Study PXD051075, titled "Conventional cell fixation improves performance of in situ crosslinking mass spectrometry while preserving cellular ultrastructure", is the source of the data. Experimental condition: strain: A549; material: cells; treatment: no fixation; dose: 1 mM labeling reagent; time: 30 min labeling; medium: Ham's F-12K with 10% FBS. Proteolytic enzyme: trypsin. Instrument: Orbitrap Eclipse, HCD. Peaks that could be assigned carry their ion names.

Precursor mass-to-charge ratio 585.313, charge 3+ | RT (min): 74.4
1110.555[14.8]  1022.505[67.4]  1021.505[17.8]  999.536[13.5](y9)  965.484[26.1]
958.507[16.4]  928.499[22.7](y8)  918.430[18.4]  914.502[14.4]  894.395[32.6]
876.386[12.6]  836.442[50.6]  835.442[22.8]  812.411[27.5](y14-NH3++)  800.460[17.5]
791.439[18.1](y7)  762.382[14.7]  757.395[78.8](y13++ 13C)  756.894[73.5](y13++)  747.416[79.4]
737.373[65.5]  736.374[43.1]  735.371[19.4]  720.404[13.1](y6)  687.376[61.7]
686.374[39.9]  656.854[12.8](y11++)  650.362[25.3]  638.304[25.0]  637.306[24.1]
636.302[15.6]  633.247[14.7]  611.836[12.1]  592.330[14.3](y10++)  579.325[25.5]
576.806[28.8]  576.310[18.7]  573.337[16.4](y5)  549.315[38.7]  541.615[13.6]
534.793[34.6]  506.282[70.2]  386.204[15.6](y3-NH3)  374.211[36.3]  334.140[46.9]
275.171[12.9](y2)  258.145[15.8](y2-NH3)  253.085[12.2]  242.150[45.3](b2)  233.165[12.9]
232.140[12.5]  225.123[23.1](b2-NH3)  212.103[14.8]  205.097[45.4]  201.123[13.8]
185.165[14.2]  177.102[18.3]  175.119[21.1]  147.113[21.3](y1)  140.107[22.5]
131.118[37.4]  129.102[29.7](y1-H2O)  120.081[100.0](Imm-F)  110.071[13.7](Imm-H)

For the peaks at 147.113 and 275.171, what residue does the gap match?
A residue mass of 128.059, that of glutamine (Q), matches the observed gap of 128.058.

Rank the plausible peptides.
LQAEEK(+56.03)AHAFAVQQK (90%)

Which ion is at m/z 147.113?
m/z 147.113 is due to y1, that is, the last residue (K), charge 1+.

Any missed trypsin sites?
No.

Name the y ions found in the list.
y1, y2, y5, y6, y7, y8, y9, y10, y11 and y13.

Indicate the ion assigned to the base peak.
The annotation at m/z 120.081 is Imm-F, which stands for the immonium ion of phenylalanine.